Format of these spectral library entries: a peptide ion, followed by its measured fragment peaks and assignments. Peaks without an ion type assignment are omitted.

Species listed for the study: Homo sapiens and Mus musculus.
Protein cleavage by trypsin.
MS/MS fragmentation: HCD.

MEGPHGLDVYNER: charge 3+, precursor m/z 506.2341
110.07 | 100% "imm. H"
136.08 | 48% "imm. Y"
175.12 | 55% "y1"
233.09 | 8% "a2"
418.20 | 14% "y3"
551.77 | 18% "y9^2"
581.26 | 21% "y4"
600.29 | 11% "y10^2"
628.80 | 17% "y11^2"
680.33 | 12% "y5"
684.32 | 19% "y12-H2O^2"
693.33 | 17% "y12^2"
795.37 | 13% "y6"
837.36 | 10% "b8"
965.47 | 25% "y8"
Probability correct: 0.99

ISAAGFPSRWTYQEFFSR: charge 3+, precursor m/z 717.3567
120.08 | 26% "imm. F"
136.08 | 10% "imm. Y"
159.09 | 7% "imm. W"
173.13 | 38% "a2"
175.12 | 11% "y1"
183.11 | 19% "b2-H2O"
201.12 | 27% "b2"
230.11 | 8% "int. SAA"
254.15 | 13% "b3-H2O"
272.16 | 8% "b3"
556.29 | 5% "y4"
685.33 | 5% "y5"
793.38 | 6% "y12-H2O^2"
793.88 | 10% "y12-NH3^2"
802.39 | 65% "y12^2"
875.93 | 22% "y13^2"
904.43 | 76% "y14^2"
939.95 | 49% "y15^2"
966.97 | 9% "y16-NH3^2"
975.47 | 74% "y16^2"
976.45 | 7% "y7"
1009.98 | 8% "y17-H2O^2"
1018.98 | 100% "y17^2"
Probability correct: 0.90